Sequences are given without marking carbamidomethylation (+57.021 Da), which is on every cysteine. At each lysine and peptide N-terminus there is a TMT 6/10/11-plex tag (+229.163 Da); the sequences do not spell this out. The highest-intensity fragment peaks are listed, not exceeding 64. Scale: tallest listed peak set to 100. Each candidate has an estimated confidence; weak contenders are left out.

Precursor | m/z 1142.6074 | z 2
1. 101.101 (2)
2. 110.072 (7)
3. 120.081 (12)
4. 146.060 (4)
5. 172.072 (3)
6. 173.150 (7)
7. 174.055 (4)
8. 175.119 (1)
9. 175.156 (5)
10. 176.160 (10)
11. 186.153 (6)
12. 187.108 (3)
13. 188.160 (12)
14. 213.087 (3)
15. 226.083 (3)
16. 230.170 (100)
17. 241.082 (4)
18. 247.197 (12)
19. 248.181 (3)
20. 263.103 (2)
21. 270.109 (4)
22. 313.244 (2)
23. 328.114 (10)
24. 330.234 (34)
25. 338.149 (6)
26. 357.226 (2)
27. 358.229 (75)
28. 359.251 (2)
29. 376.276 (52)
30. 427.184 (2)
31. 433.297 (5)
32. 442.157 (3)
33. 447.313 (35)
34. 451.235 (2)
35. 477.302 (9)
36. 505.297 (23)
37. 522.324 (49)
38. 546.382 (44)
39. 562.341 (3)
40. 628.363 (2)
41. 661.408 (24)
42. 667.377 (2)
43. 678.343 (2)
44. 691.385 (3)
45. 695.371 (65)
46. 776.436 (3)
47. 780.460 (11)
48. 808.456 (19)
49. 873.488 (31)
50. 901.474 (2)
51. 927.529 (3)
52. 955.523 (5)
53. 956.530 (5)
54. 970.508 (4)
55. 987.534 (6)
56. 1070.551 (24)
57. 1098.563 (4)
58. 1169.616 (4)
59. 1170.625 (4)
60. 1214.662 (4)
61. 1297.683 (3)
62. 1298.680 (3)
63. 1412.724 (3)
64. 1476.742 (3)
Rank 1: QFW(kyn)IFDVQNPDDVAK (0.90)
Elemental formula: C100[13C]8H160N22[15N]2O30
Theoretical neutral mass: 2283.1941 Da
Mass error: +2.7 ppm
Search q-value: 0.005
Peak labels: {"y1": 376.276, "y2": 447.313, "y3": 546.382, "y4": 661.408, "y5": 776.436, "y6": 873.488, "y7": 987.534, "y9": 1214.662, "y11": 1476.742, "b1": 358.229, "b2": 505.297, "b3": 695.371, "b4": 808.456, "b5": 955.523, "b6": 1070.551, "b7": 1169.616, "b8": 1297.683, "y1-NH3": 359.251, "y7-NH3": 970.508, "y8-NH3": 1098.563, "b3-NH3": 678.343, "a1": 330.234, "a2": 477.302, "a3": 667.377, "a4": 780.460, "a5": 927.529, "int(PD)": 213.087, "int(FD)": 263.103, "int(PDD)": 328.114, "int(FW(kyn))": 338.149, "int(PDDV)": 427.184, "int(NPDD)": 442.157, "int(FW(kyn)I)": 451.235, "immonium F": 120.081, "cleaved tag": 230.170, "b5 M+1": 956.530, "b7 M+1": 1170.625, "b8 M+1": 1298.680}

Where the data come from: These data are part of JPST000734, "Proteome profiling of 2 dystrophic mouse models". Material from Mus musculus was analysed. Sample details: strain: C57BL/6 background; material: tibialis anterior muscle; health: mixed: healthy and Duchenne muscular dystrophy models; multiplexed genotypes: wild type, mdx, mdx52 (3 mice each); fraction: IEF fraction 15. The protease used was trypsin. Acquisition: HCD on Q Exactive.